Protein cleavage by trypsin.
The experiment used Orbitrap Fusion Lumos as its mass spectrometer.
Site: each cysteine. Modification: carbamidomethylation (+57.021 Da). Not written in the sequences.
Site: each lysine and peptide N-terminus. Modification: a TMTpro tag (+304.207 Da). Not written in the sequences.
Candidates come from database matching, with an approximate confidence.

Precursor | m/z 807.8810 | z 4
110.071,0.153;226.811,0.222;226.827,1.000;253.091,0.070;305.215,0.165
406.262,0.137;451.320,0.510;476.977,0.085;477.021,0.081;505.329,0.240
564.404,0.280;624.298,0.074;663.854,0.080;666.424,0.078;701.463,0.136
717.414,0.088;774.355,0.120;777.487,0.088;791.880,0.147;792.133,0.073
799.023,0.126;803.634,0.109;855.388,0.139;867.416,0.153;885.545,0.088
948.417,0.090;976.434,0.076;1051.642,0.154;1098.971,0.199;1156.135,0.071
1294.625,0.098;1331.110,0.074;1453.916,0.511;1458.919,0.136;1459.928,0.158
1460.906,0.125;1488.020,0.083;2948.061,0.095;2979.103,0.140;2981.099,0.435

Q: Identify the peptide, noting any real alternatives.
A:
1) TVPDNGNYEHDYEGADDM[Oxidation]PSHIK - 0.99

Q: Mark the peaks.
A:
m/z 451.32: y1
m/z 564.40: y2
m/z 701.46: y3
m/z 885.55: y5
m/z 406.26: b1
m/z 505.33: b2
m/z 717.41: b4
m/z 1294.63: b9
m/z 855.39: b12(2+)
m/z 948.42: b14(2+)
m/z 1098.97: b17(2+)
m/z 791.88: prec-CH4SO(4+)
m/z 803.63: prec-NH3(4+)
m/z 110.07: imm(H)
m/z 305.22: cleaved tag
m/z 792.13: prec-CH4SO(4+) isotope

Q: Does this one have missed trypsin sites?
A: Missed sites: 0.

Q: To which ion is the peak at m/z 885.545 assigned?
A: At m/z 885.545 the ion is y5, which denotes the last 5 residues (PSHIK), charge 1+.

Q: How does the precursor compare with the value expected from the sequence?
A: Calculation gives m/z 807.8813, hence an error of -0.4 ppm.